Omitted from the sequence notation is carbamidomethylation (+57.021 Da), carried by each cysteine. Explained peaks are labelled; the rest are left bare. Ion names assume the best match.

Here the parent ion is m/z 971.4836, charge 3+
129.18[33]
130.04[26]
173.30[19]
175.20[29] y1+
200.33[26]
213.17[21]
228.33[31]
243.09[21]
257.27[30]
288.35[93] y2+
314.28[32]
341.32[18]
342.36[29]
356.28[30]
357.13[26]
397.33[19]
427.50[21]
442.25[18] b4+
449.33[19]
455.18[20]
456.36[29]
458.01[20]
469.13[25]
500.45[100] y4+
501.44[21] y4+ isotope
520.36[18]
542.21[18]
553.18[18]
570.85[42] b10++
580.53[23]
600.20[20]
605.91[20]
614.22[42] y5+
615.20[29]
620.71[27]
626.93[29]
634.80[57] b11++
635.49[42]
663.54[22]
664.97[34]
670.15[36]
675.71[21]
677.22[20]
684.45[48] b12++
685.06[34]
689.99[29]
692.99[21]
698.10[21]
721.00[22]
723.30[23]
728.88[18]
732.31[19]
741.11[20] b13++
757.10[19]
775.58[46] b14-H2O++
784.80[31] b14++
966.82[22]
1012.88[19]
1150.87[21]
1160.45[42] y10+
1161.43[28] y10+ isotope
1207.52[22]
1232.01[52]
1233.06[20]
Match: KPSETQELVQQVLSLATQDSDNPDLR selected as M+1
Conf.: 0.40
Alternative assignments: KPSETQELVQQ[Deamidated]VLSLATQDSDNPDLR 0.25; KPSETQELVQ[Deamidated]QVLSLATQDSDNPDLR 0.10; another sequence or form 0.25
Observed mass: 2911.429 Da (M+1 peak)

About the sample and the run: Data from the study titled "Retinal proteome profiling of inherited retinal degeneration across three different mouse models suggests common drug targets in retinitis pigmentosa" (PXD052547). Species: Mus musculus. The study profiles the retinal proteome of three inherited retinal degeneration mouse models (rd10, RhoP23H/WT and Rpe65 knockout) against age- and sex-matched wild-type mice to find shared disease pathways and drug targets in retinitis pigmentosa. Cohorts were raised at two institutions and measured in three facilities with data-dependent or data-independent acquisition. The runs here are P23H heterozygous retinas from one data-dependent acquisition cohort. Sample conditions: material: retina; genotype: RhoP23H/WT heterozygous; health: retinitis pigmentosa model (autosomal dominant). Enzyme: trypsin. Instrument = Orbitrap Fusion Lumos; fragmentation = HCD. The fragment scans are low resolution (about ±0.5 m/z).